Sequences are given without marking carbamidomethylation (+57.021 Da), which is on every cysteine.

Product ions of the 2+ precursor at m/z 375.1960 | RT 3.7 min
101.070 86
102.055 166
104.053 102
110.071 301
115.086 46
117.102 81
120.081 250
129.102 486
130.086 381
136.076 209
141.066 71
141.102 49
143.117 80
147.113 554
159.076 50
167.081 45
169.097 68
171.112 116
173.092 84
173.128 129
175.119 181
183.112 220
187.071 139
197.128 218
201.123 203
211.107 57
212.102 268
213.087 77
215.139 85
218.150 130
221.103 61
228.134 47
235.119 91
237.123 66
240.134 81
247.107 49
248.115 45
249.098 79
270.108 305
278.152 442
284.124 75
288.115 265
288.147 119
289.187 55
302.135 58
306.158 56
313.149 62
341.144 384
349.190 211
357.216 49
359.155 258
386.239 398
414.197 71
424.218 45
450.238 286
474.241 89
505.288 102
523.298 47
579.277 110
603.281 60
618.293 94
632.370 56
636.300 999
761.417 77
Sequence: IGETAMK
Posterior probability: 0.99
Next best: n/a
Monoisotopic mass: 748.3789 Da
Precursor mass error: -2.0 ppm
Explained intensity: 44%
Bond coverage: 6 of 6
Neutral mass: 748.377 Da
Residues whose order the peaks leave open: none
Peak assignments:
102.055  immonium E
104.053  immonium M
129.102  y1-H2O
130.086  y1-NH3
143.117  a2
147.113  y1
171.112  b2
278.152  y2
284.124  internal ETA-H2O
302.135  internal ETA
349.190  y3
359.155  internal GETA
450.238  y4
579.277  y5
603.281  b6
618.293  y6-H2O
636.300  y6

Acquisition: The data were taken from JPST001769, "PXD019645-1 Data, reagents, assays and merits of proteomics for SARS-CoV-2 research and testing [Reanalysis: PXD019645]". Cleaved with trypsin. Instrument of acquisition: Orbitrap Fusion Lumos.